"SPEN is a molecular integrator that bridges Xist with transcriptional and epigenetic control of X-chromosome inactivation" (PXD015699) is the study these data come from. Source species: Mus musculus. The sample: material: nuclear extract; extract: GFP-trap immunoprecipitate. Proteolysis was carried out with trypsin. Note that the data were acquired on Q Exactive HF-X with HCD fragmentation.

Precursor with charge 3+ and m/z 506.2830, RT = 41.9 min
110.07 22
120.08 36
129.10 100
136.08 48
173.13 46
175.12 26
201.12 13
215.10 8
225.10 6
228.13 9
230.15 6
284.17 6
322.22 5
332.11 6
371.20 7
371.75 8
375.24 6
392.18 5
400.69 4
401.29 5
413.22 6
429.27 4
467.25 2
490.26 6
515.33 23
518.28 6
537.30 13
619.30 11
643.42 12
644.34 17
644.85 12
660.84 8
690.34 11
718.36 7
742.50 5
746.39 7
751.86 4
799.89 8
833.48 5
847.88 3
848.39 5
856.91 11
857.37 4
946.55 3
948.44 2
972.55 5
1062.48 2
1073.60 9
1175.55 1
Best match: TKDVTDDVKNIIR
Confidence: 99%
Alternative assignments: none
Modifications: none; Explained intensity: 25%; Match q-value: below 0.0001; From protein: RecQ-like DNA helicase BLM (Blm, O88700); Position in protein: 1082-1094; Organism: Mus musculus; Order not shown by the fragments: T1-K2, D3-V4
Fragment assignments:
110.07 22 none
120.08 36 none
129.10 100 none
136.08 48 none
173.13 46 none
175.12 26 y1
201.12 13 none
215.10 8 none
225.10 6 none
228.13 9 none
230.15 6 b2
284.17 6 none
322.22 5 y5^2
332.11 6 int(TDD)
371.20 7 none
371.75 8 y6^2
375.24 6 none
392.18 5 none
400.69 4 none
401.29 5 y3
413.22 6 none
429.27 4 y7^2
467.25 2 none
490.26 6 none
515.33 23 y4
518.28 6 none
537.30 13 y9^2
619.30 11 none
643.42 12 y5
644.34 17 y11^2
644.85 12 none
660.84 8 none
690.34 11 none
718.36 7 none
742.50 5 y6
746.39 7 none
751.86 4 none
799.89 8 none
833.48 5 none
847.88 3 none
848.39 5 none
856.91 11 none
857.37 4 none
946.55 3 none
948.44 2 none
972.55 5 y8
1062.48 2 none
1073.60 9 y9
1175.55 1 none